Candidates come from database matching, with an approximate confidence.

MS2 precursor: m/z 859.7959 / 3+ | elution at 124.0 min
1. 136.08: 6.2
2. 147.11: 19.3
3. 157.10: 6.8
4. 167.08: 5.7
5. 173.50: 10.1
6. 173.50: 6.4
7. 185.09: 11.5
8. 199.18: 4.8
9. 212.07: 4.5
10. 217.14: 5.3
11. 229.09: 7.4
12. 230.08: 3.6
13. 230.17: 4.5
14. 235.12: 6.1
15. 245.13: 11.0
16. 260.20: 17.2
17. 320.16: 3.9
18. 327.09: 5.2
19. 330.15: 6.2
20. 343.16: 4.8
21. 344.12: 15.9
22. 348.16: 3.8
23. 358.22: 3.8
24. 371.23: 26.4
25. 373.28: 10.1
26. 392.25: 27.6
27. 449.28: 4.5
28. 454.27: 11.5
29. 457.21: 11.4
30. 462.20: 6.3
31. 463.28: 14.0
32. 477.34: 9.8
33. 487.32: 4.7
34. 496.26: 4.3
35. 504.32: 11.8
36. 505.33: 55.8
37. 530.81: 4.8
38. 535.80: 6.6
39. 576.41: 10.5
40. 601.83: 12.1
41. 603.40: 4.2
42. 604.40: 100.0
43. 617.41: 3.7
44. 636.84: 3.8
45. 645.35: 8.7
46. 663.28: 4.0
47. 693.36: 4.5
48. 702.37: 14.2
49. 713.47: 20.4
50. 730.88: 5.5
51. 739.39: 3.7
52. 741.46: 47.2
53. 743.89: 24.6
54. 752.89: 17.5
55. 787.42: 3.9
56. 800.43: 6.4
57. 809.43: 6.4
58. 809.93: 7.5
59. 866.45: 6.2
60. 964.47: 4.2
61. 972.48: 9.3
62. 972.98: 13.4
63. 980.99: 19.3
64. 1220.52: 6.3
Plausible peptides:
- [TMTpro]-EQIAEEIGNMWRTTYK[TMTpro] (0.55)
Precursor neutral mass: 2576.366 Da
Matched peaks: 702.37: y8++, 645.35: y7++, 136.08: Y immonium, 730.88: y9++, 693.36: y8-H2O++, 787.42: y10++, 636.84: y7-NH3++, 358.22: y3++

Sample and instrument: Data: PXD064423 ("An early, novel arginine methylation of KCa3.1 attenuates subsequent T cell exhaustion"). The sample was sourced from Mus musculus. Sample conditions: material: CD8+ T cells. The enzyme used for digestion was trypsin. Instrument and fragmentation method: Orbitrap Fusion, HCD.